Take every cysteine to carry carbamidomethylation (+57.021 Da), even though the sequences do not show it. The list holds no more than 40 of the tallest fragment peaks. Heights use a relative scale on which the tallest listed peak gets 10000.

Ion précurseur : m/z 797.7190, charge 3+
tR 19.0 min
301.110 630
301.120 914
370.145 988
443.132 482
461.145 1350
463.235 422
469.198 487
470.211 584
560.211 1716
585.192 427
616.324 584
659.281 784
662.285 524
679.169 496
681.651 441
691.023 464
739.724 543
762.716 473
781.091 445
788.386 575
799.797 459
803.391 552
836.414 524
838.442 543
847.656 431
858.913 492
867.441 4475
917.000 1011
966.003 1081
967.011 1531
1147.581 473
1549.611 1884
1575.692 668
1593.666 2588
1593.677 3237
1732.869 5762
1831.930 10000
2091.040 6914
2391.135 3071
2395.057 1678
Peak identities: 616.32 = y6, 1147.58 = y10, 838.44 = y15 2+, 1732.87 = y16, 1831.93 = y17, 966.00 = y18 2+, 2091.04 = y19, 301.11 = b3, 461.15 = b4, 560.21 = b5, 659.28 = b6, 443.13 = b4-H2O, 2391.14 = prec
Ranking:
- DGQCVVGTELNATHHRPVSEGK: fairly confident, 90%
PTMs: only the fixed ones; Elemental formula: C98H159N33O35S; Monoisotopic mass: 2390.1397 Da; Error: -1.9 ppm; Bonds covered: 7 of 21; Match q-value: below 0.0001; Protein: Proofreading thioesterase EntH (entH, P0A8Y8); Protein's organism: Escherichia coli; Neutral mass: 2390.135 Da

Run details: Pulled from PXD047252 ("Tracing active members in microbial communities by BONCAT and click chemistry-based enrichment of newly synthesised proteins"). Species in the dataset: Saccharomyces cerevisiae and Escherichia coli str. K-12 substr. W3110. Sample conditions: extract: newly synthesised protein eluate (amino acid-blocked streptavidin beads). Proteolytic enzyme: trypsin. Instrument = Bruker Daltonics timsTOF series.